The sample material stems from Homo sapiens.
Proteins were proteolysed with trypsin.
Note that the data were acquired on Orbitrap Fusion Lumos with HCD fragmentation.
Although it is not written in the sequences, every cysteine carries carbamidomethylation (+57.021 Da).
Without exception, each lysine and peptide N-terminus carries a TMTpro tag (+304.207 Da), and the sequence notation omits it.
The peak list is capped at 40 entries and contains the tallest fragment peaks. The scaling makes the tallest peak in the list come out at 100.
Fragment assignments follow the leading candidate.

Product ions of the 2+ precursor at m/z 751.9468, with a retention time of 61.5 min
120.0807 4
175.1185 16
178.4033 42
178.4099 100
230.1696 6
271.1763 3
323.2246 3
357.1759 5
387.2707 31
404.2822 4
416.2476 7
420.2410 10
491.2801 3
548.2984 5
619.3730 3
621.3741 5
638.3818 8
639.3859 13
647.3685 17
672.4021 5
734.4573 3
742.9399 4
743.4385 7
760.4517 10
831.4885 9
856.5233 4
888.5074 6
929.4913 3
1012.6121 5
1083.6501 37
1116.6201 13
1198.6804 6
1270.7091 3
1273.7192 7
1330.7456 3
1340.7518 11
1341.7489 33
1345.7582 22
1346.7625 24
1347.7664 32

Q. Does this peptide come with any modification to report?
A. Yes. On the peptide: deamidation on N9.

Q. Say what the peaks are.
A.
y_1	175.1185
y_2-NH3	271.1763
internal AGLN(+0.98)	357.1759
y_3	387.2707
b_1	420.2410
b_2	491.2801
b_3	548.2984
a_4	619.3730
b_4	647.3685
y_6	672.4021
prec-H2O^2	742.9399
y_7	743.4385
b_5	760.4517
b_6	831.4885
y_8	856.5233
b_7	888.5074
y_10	1012.6121
y_11	1083.6501
b_9	1116.6201

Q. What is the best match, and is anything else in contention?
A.
#1 DAGVIAGLN(+0.98)VLR [confident, 99%]

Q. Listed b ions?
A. b1, b2, b3, b4, b5, b6, b7 and b9.

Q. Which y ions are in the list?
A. y1, y3, y6, y7, y8, y10 and y11.

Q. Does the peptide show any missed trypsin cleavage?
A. No.

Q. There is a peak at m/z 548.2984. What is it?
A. The ion b_3 gives the peak at m/z 548.2984; it corresponds to the first 3 residues (DAG), charge 1+.